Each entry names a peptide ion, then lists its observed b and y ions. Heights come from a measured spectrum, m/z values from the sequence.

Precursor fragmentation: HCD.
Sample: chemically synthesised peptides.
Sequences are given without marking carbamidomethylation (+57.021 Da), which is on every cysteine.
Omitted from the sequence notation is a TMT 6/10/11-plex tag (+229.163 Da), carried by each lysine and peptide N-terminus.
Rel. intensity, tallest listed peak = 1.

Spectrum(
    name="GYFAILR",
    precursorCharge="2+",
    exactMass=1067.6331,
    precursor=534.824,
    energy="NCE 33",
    mzs=[175.119, 287.192, 288.203, 401.287, 450.255, 472.324, 597.323, 619.393, 668.361, 781.445, 782.456, 894.529],
    intensities=[0.91, 0.07, 0.05, 0.02, 0.10, 0.04, 0.19, 0.09, 0.87, 1.00, 0.09, 0.39],
    assignment=["y1", "b1", "y2", "y3", "b2", "y4", "b3", "y5", "b4", "b5", "y6", "b6"]
)

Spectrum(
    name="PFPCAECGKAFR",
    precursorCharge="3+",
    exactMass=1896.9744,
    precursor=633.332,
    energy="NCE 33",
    mzs=[175.119, 322.187, 393.224, 404.256, 474.291, 484.271, 584.311, 712.852, 731.375, 753.386, 786.387, 788.904, 802.412, 862.439, 931.455, 967.534, 1167.614, 1424.698],
    intensities=[0.39, 0.05, 0.05, 0.03, 0.46, 0.56, 0.07, 1.00, 0.10, 0.14, 0.15, 0.15, 0.08, 0.32, 0.15, 0.03, 0.03, 0.07],
    assignment=["y1", "y2", "y3", "y5^2", "b2", "y6^2", "y8^2", "y10^2", "b4", "b9^2", "y11^2", "b10^2", "b5", "b11^2", "b6", "y6", "y8", "y10"]
)

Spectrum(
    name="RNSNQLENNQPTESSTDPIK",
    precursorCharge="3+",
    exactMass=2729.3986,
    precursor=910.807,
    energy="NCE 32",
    mzs=[293.710, 351.198, 376.276, 386.271, 415.228, 471.770, 489.360, 536.291, 586.413, 593.312, 650.334, 652.351, 701.440, 714.363, 762.889, 802.487, 813.413, 829.448, 830.423, 877.935, 889.519, 921.451, 942.532, 964.967, 976.551, 1015.490, 1071.574, 1073.004, 1105.594, 1185.617, 1206.641, 1299.660, 1303.694, 1427.719],
    intensities=[0.05, 0.01, 0.24, 0.02, 0.03, 0.02, 0.04, 0.10, 1.00, 0.06, 0.17, 0.08, 0.08, 0.45, 0.05, 0.10, 0.09, 0.03, 0.02, 0.12, 0.10, 0.05, 0.04, 0.03, 0.15, 0.02, 0.06, 0.25, 0.06, 0.04, 0.04, 0.06, 0.21, 0.11],
    assignment=["y3^2", "b4^2", "y1", "b1", "b5^2", "b6^2", "y2", "b7^2", "y3", "b8^2", "b9^2", "y10^2", "y4", "b10^2", "b11^2", "y5", "b12^2", "b5", "y13^2", "b13^2", "y6", "b14^2", "b6", "b15^2", "y7", "b16^2", "b7", "b17^2", "y8", "b8", "y9", "b9", "y10", "b10"]
)

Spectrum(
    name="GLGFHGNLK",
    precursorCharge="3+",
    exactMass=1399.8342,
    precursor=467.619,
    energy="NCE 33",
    mzs=[287.192, 371.216, 376.276, 399.245, 399.727, 400.276, 456.748, 457.297, 472.779, 489.360, 501.290, 513.290, 603.403, 604.366, 660.424, 741.424, 797.483],
    intensities=[0.03, 0.79, 0.69, 0.46, 0.63, 0.04, 0.54, 0.38, 0.01, 0.33, 0.02, 0.07, 0.25, 1.00, 0.69, 0.02, 0.02],
    assignment=["b1", "b5^2", "y1", "y5^2", "b6^2", "b2", "b7^2", "b3", "y6^2", "y2", "y7^2", "b8^2", "y3", "b4", "y4", "b5", "y5"]
)

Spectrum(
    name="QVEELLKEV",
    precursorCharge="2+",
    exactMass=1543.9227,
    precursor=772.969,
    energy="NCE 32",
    mzs=[358.229, 359.239, 457.297, 586.340, 604.387, 649.908, 714.429, 715.382, 717.471, 828.466, 830.555, 941.551, 959.597, 1088.640, 1187.708],
    intensities=[0.81, 0.07, 0.40, 0.34, 0.34, 0.77, 1.00, 0.35, 0.24, 0.37, 0.22, 0.31, 0.27, 0.33, 0.38],
    assignment=["b1", "y4^2", "b2", "b3", "y3", "b7^2", "b8^2", "b4", "y4", "b5", "y5", "b6", "y6", "y7", "y8"]
)

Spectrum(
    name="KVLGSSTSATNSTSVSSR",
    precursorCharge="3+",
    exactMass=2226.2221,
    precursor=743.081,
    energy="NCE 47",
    mzs=[175.119, 262.151, 294.218, 343.752, 349.183, 400.294, 428.805, 448.251, 472.321, 515.837, 535.283, 566.361, 587.428, 609.877, 636.331, 645.395, 686.497, 695.919, 723.363, 752.940, 799.581, 837.406, 856.602, 938.454, 943.634, 1009.491, 1096.523, 1197.571, 1428.656, 1541.740],
    intensities=[1.00, 0.23, 0.99, 0.85, 0.37, 0.70, 0.63, 0.25, 0.66, 0.80, 0.35, 0.59, 0.69, 0.69, 0.20, 0.24, 0.29, 0.14, 0.37, 0.11, 0.19, 0.32, 0.12, 0.19, 0.07, 0.16, 0.14, 0.08, 0.05, 0.06],
    assignment=["y1", "y2", "b1^2", "b2^2", "y3", "b3^2", "b4^2", "y4", "b5^2", "b6^2", "y5", "b7^2", "b1", "b8^2", "y6", "b9^2", "b2", "b10^2", "y7", "b11^2", "b3", "y8", "b4", "y9", "b5", "y10", "y11", "y12", "y15", "y16"]
)

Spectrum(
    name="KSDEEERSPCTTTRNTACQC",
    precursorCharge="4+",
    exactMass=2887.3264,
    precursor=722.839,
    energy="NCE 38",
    mzs=[179.048, 294.218, 307.107, 337.734, 395.247, 444.910, 459.768, 467.138, 473.921, 524.290, 559.615, 588.811, 593.298, 626.980, 660.663, 666.862, 712.697, 784.394, 789.487, 808.073, 856.867, 861.416, 889.443, 904.102, 921.388, 1010.414, 1047.572, 1050.431, 1111.462, 1212.510, 1469.593],
    intensities=[0.68, 0.13, 0.12, 0.06, 1.00, 0.30, 0.14, 0.13, 0.19, 0.38, 0.05, 0.21, 0.05, 0.05, 0.08, 0.11, 0.08, 0.16, 0.11, 0.15, 0.10, 0.32, 0.09, 0.25, 0.18, 0.05, 0.06, 0.30, 0.07, 0.06, 0.09],
    assignment=["y1", "b1^2", "y2", "b2^2", "b3^2", "b7^3", "b4^2", "y3", "b8^3", "b5^2", "b10^3", "b6^2", "b11^3", "b12^3", "b13^3", "b7^2", "b14^3", "b16^3", "b3", "b17^3", "y14^2", "b18^3", "b11^2", "b19^3", "y15^2", "y8", "b5", "y17^2", "y9", "y10", "y12"]
)

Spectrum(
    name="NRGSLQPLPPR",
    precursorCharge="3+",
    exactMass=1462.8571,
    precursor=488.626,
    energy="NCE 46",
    mzs=[175.119, 250.661, 272.172, 279.172, 322.688, 344.213, 369.224, 379.230, 443.259, 482.309, 491.785, 500.314, 548.327, 557.336, 579.361, 644.368, 707.420, 757.452, 820.504, 885.510, 964.557],
    intensities=[0.98, 0.07, 0.22, 0.07, 0.15, 0.11, 0.57, 0.26, 1.00, 0.14, 0.18, 0.02, 0.06, 0.03, 0.46, 0.08, 0.04, 0.13, 0.02, 0.15, 0.05],
    assignment=["y1", "b2^2", "y2", "b3^2", "b4^2", "b1", "y3", "b5^2", "b6^2", "y4", "b7^2", "b2", "b8^2", "b3", "y5", "b4", "y6", "b5", "y7", "b6", "y9"]
)

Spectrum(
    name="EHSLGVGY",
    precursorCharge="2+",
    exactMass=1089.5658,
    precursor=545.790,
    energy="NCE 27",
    mzs=[182.081, 239.103, 338.171, 348.698, 359.213, 377.208, 395.193, 426.742, 455.253, 496.272, 508.277, 583.304, 696.388, 753.409, 852.478, 909.499],
    intensities=[0.07, 0.22, 0.04, 0.09, 0.02, 1.00, 0.04, 0.40, 0.43, 0.07, 0.02, 0.11, 0.13, 0.20, 0.09, 0.03],
    assignment=["y1", "y2", "y3", "b4^2", "b1", "b5^2", "y4", "b6^2", "b7^2", "b2", "y5", "b3", "b4", "b5", "b6", "b7"]
)

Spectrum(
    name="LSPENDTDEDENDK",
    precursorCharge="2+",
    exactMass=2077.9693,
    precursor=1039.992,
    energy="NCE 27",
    mzs=[343.254, 376.276, 430.286, 734.388, 885.452, 978.458, 1101.526, 1194.532],
    intensities=[0.40, 1.00, 0.60, 0.40, 0.40, 0.20, 0.20, 0.20],
    assignment=["b1", "y1", "b2", "y4", "b6", "y6", "b8", "y8"]
)

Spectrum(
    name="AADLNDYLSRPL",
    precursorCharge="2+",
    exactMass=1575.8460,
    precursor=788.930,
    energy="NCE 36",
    mzs=[132.102, 229.155, 301.207, 372.244, 385.256, 472.288, 487.271, 585.372, 600.355, 674.857, 714.398, 723.383, 748.435, 829.425, 863.462, 977.505, 992.489, 1090.589, 1105.573, 1192.605, 1205.616, 1276.653, 1348.706],
    intensities=[0.02, 0.52, 0.39, 0.15, 0.06, 0.12, 0.84, 0.05, 0.16, 0.55, 0.14, 0.09, 0.88, 1.00, 0.06, 0.11, 0.25, 0.42, 0.11, 0.08, 0.09, 0.14, 0.08],
    assignment=["y1", "y2", "b1", "b2", "y3", "y4", "b3", "y5", "b4", "b10^2", "b5", "b11^2", "y6", "b6", "y7", "y8", "b7", "y9", "b8", "b9", "y10", "y11", "b10"]
)

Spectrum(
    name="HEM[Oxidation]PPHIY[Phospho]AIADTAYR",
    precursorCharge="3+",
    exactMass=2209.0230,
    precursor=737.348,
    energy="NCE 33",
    mzs=[175.119, 322.157, 338.182, 367.229, 370.684, 409.219, 487.739, 496.272, 510.267, 544.281, 618.787, 625.294, 643.307, 665.796, 687.316, 696.331, 701.315, 735.842, 757.857, 784.369, 793.375, 809.415, 850.889, 880.452, 974.472, 1123.482, 1236.566, 1373.625],
    intensities=[0.67, 0.31, 0.07, 0.19, 0.18, 0.09, 1.00, 0.32, 0.97, 0.26, 0.13, 0.24, 0.52, 0.41, 0.30, 0.41, 0.35, 0.17, 0.23, 0.58, 0.11, 0.30, 0.39, 0.32, 0.15, 0.49, 0.26, 0.05],
    assignment=["y1", "b3^2", "y2", "b1", "b4^2", "y3", "b6^2", "b2", "y4", "b7^2", "y10^2", "y5", "b3", "b8^2", "y11^2", "y6", "b9^2", "y12^2", "b10^2", "y13^2", "b11^2", "y7", "b12^2", "y8", "b6", "y9", "y10", "y11"]
)

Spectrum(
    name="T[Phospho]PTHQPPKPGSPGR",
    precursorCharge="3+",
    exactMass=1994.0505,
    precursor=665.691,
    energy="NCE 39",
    mzs=[175.119, 232.140, 329.193, 373.675, 411.184, 416.225, 437.705, 464.282, 512.809, 561.335, 570.299, 625.364, 693.894, 744.418, 746.344, 792.944, 874.402, 927.557, 1024.610, 1121.663, 1249.721],
    intensities=[0.12, 0.01, 0.10, 0.03, 0.27, 0.02, 0.05, 0.01, 0.10, 1.00, 0.29, 0.11, 0.06, 0.03, 0.01, 0.26, 0.02, 0.01, 0.11, 0.45, 0.03],
    assignment=["y1", "y2", "y3", "b4^2", "b1", "y4", "b5^2", "y7^2", "y8^2", "y9^2", "y6", "y10^2", "y11^2", "y12^2", "b4", "y13^2", "b5", "y7", "y8", "y9", "y10"]
)

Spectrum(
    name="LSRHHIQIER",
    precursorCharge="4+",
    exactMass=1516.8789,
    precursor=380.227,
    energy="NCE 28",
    mzs=[175.119, 287.507, 293.697, 304.162, 325.201, 362.227, 367.887, 398.227, 417.246, 430.756, 487.298, 545.304, 551.328, 586.387, 658.388, 723.446, 795.447, 860.505],
    intensities=[0.66, 0.05, 0.09, 0.18, 0.02, 0.34, 0.04, 0.05, 0.59, 1.00, 0.13, 0.60, 0.07, 0.09, 0.12, 0.05, 0.02, 0.01],
    assignment=["y1", "b5^3", "b3^2", "y2", "b6^3", "b4^2", "b7^3", "y6^2", "y3", "b5^2", "b6^2", "y4", "b7^2", "b3", "y5", "b4", "y6", "b5"]
)